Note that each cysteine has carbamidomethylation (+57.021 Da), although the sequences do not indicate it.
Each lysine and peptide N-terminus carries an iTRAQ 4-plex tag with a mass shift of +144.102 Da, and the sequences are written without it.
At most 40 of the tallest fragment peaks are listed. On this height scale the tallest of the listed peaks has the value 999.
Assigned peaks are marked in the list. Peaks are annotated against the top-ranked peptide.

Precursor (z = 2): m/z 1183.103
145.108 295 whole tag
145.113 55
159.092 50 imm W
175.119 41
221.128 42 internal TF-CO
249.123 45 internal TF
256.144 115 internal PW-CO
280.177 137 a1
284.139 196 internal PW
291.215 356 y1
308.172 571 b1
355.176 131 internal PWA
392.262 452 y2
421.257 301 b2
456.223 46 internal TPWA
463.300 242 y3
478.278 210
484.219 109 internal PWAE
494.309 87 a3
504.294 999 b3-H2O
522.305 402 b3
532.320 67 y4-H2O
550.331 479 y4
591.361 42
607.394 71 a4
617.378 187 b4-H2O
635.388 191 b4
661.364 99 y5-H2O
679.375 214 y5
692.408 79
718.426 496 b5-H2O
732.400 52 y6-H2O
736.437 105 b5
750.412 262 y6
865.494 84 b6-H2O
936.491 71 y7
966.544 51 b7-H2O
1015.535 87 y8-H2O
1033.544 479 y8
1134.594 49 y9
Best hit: YLTLTFTCSTPWAESATK
Estimated confidence: 99%
Modifications: only the fixed ones
Chemical formula: C102[13C]6H165N23[15N]2O32S
Monoisotopic mass: 2364.1915 Da
Backbone bonds with an ion: 14 of 17
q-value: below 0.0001
Protein: Dipeptidase 3 (Dpep3, Q9DA79)
Location: 215-232
Residues whose order the peaks leave open: F6-S9

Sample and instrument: The sample comes from Mus musculus. Sample details: material: sperm; itraq mix: Cmtm4 knockout and wild type. The digestion used trypsin. Acquired on Q Exactive.